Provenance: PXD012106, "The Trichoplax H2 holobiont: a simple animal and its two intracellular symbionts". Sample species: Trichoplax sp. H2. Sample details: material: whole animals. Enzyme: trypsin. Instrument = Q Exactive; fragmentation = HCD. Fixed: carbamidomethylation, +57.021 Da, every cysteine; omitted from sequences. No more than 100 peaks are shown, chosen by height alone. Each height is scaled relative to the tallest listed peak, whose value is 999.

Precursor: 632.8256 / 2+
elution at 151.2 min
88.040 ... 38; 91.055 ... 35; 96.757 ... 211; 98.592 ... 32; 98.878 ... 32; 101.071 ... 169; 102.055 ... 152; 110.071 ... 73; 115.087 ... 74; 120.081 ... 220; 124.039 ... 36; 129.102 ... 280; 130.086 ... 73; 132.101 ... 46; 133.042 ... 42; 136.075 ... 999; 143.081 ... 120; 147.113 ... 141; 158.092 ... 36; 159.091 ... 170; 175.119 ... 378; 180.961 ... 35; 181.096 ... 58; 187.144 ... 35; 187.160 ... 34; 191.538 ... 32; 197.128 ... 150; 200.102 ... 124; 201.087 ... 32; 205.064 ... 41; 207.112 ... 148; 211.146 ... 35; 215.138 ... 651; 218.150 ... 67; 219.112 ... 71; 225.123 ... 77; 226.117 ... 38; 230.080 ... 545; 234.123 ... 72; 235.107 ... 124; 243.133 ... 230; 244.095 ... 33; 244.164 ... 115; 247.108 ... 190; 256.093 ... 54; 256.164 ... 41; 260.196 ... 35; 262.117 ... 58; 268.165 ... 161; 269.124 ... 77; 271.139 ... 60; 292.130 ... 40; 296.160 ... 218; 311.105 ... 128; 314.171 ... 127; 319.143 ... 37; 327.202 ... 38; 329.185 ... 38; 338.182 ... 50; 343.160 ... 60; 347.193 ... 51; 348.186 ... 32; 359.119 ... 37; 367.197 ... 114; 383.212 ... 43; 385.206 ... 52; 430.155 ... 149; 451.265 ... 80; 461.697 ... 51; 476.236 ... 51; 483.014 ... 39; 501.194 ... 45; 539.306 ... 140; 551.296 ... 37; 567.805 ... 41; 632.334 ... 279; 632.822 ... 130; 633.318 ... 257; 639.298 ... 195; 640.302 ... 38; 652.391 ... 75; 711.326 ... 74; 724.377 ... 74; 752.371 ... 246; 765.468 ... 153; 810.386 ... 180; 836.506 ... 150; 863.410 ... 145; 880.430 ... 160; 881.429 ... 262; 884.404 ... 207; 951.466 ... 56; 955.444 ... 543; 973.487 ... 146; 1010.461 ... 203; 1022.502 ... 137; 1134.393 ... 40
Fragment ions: 147.113 [y1] | 218.150 [y2] | 347.193 [y3] | 476.236 [y4] | 639.298 [y5] | 752.371 [y6] | 880.430 [y7] | 951.466 [y8] | 1022.502 [y9] | 243.133 [b2] | 314.171 [b3] | 385.206 [b4] | 129.102 [y1-18] | 130.086 [y1-17] | 329.185 [y3-18] | 863.410 [y7-17] | 225.123 [b2-18] | 296.160 [b3-18] | 367.197 [b4-18] | 102.055 [a1] | 215.138 [a2] | 632.822 [precursor^2] | 256.164 [internal-LAA] | 271.139 [internal-AAQ] | 101.071 [imm Q] | 136.075 [imm Y] | 640.302 [y5+i]
Putative peptide: ELAAQIYEEAK - 0.99
Mass error: +1.6 ppm | Share of listed intensity explained: 38% | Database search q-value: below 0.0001 | Neutral mass: 1263.637 Da
Likely co-fragmented peptide: YM[Oxidation]ACCLLYR, charge 2, m/z 633.28; its peaks: 175.119 [y1] | 311.105 [b2] | 338.182 [y2] | 451.265 [y3] | 724.377 [y5] | 884.404 [y6] | 955.444 [y7]